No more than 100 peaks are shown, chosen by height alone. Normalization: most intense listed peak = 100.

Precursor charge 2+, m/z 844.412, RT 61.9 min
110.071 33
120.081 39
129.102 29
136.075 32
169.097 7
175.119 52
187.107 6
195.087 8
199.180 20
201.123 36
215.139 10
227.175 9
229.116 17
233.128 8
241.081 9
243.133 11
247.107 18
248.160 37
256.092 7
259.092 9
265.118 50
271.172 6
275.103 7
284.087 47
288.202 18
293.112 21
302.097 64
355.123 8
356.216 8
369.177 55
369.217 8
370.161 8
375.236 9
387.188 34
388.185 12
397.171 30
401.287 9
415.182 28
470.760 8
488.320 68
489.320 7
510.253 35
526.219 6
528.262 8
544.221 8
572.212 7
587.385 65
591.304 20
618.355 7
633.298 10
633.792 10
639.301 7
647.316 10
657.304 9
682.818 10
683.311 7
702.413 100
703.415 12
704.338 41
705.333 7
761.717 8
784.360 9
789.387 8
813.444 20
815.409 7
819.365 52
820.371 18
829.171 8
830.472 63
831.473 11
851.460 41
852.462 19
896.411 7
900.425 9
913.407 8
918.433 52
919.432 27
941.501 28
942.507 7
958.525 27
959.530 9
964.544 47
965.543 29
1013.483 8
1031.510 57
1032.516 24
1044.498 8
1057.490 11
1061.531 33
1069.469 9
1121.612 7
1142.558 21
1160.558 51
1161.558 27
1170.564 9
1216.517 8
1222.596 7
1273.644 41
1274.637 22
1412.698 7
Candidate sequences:
#1 EGDILELVDGHFDTK (99%)
Mods: none; Monoisotopic mass: 1686.8101 Da; Explained intensity: 43%; Measured neutral mass: 1686.809 Da
Peak identities: 110.071 imm H, 120.081 imm F, 129.102 y1-H2O, 248.160 y2, 284.087 b3-H2O, 302.097 b3, 356.216 int ILE, 387.188 a4, 397.171 b4-H2O, 415.182 b4, 510.253 y4, 528.262 b5, 639.301 b6-H2O, 647.316 y5, 657.304 b6, 704.338 y6, 819.365 y7, 820.371 y7 13C, 851.460 b8-H2O, 852.462 b8-H2O 13C, 900.425 y8-H2O, 918.433 y8, 919.432 y8 13C, 1031.510 y9, 1032.516 y9 13C, 1142.558 y10-H2O, 1160.558 y10, 1161.558 y10 13C, 1273.644 y11, 1274.637 y11 13C

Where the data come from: Sample organism: Homo sapiens. The spectra were recorded with HCD fragmentation.